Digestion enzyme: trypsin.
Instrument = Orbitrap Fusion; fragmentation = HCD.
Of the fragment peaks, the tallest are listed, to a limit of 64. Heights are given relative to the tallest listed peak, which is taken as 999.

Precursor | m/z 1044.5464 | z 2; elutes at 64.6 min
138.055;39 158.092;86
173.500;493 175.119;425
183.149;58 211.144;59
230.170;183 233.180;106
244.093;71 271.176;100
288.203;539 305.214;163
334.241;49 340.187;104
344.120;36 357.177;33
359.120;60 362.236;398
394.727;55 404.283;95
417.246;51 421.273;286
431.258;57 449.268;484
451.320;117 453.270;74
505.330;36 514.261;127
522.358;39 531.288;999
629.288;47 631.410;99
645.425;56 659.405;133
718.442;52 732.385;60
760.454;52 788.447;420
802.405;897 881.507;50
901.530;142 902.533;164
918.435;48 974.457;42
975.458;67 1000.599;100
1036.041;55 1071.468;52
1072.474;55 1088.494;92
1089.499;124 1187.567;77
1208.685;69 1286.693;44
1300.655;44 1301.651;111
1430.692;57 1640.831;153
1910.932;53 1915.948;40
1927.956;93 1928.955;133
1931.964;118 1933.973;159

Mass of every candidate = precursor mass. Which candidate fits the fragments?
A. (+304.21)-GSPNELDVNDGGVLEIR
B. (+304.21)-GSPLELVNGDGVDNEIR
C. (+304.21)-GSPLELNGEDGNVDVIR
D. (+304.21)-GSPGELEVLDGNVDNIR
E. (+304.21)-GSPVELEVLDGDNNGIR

B

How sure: high, 99%
Assignments: y1-NH3+ at 158.092, y1+ at 175.119, internal PL-CO at 183.149, internal PL at 211.144, internal NE at 244.093, y2-NH3+ at 271.176, y2+ at 288.203, tag ion at 305.214, a1+ at 334.241, internal PLE at 340.187, internal NGDG at 344.120, internal NEI at 357.177, internal DNE at 359.120, b1+ at 362.236, y3+ at 417.246, a2+ at 421.273, b2-H2O+ at 431.258, b2+ at 449.268, internal PLEL at 453.270, y4-NH3+ at 514.261, y4+ at 531.288, y5-NH3+ at 629.288, a4+ at 631.410, b4+ at 659.405, a5+ at 760.454, b5+ at 788.447, y7+ at 802.405, b6+ at 901.530, y9+ at 974.457, b7+ at 1000.599, p-NH3++ at 1036.041, y10-NH3+ at 1071.468, y10-NH3+ 13C at 1072.474, y10+ at 1088.494, y10+ 13C at 1089.499, y11+ at 1187.567, b10+ at 1286.693, y12+ at 1300.655